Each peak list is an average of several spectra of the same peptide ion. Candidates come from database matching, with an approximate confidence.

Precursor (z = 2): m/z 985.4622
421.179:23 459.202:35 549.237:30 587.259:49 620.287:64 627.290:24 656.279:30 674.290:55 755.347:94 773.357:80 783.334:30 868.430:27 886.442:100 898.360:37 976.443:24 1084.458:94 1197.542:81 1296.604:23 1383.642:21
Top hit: TDIEQSVIVSDYAQMDR
Estimated probability: 0.99
Runners-up: nothing close
Chemical formula: C82H132N22O32S
Calculated monoisotopic mass: 1968.9099 Da
Intensity explained: 90%
Order not shown by the fragments: T1-E4, V9-S10, Y12-A13, M15-R17
Fragment annotation: 421.179 [y3] | 459.202 [b4] | 549.237 [y4] | 587.259 [b5] | 656.279 [b6-H2O] | 674.290 [b6] | 755.347 [b7-H2O] | 773.357 [b7] | 783.334 [y6] | 868.430 [b8-H2O] | 886.442 [b8] | 898.360 [y7] | 976.443 [precursor-H2O(2+)] | 1084.458 [y9] | 1197.542 [y10] | 1296.604 [y11] | 1383.642 [y12]

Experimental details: The sample under study is from Zea mays. Fragmented by CID.